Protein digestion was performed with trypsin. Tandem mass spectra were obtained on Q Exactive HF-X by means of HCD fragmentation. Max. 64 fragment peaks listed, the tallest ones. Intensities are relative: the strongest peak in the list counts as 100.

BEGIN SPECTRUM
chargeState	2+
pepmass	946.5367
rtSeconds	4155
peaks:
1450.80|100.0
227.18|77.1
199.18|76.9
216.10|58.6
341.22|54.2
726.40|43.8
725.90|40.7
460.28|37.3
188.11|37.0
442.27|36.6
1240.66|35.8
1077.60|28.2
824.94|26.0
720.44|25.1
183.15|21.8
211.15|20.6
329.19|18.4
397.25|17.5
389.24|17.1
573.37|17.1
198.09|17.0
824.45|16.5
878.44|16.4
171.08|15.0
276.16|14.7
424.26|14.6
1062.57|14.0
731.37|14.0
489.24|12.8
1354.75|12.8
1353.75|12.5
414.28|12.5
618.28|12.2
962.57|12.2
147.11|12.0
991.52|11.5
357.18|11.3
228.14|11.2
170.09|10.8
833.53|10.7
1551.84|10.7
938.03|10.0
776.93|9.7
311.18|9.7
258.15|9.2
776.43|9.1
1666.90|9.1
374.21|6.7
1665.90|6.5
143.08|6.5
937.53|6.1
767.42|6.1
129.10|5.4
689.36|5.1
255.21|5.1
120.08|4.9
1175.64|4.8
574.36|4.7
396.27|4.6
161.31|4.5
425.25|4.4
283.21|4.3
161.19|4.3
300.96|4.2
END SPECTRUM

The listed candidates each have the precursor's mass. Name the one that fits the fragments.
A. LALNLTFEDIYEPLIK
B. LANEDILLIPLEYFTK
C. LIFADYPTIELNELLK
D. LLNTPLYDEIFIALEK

D
Per candidate, the matched b and y ions number 1 for A, 1 for B, 3 for C and 18 for D.

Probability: 0.99
Assigned peaks: 147.11 = y1; 276.16 = y2; 389.24 = y3; 460.28 = y4; 573.37 = y5; 720.44 = y6; 962.57 = y8; 1077.60 = y9; 1240.66 = y10; 1353.75 = y11; 1450.80 = y12; 725.90 = y12^2; 1551.84 = y13; 776.43 = y13^2; 1665.90 = y14; 227.18 = b2; 341.22 = b3; 442.27 = b4; 129.10 = y1-18; 258.15 = y2-18; 767.42 = y13-18^2; 824.45 = y14-18^2; 824.94 = y14-17^2; 424.26 = b4-18; 199.18 = a2; 414.28 = a4; 937.53 = p-18^2; 938.03 = p-17^2; 183.15 = internal-PL-28; 188.11 = internal-NT-28; 198.09 = internal-NT-18; 211.15 = internal-PL; 216.10 = internal-NT; 228.14 = internal-LN; 311.18 = internal-LNT-18; 329.19 = internal-LNT; 374.21 = internal-PLY; 489.24 = internal-PLYD; 618.28 = internal-PLYDE; 731.37 = internal-PLYDEI; 120.08 = Imm-F; 726.40 = y12^2 13C; 776.93 = y13^2 13C; 1354.75 = y11 13C; 1666.90 = y14 13C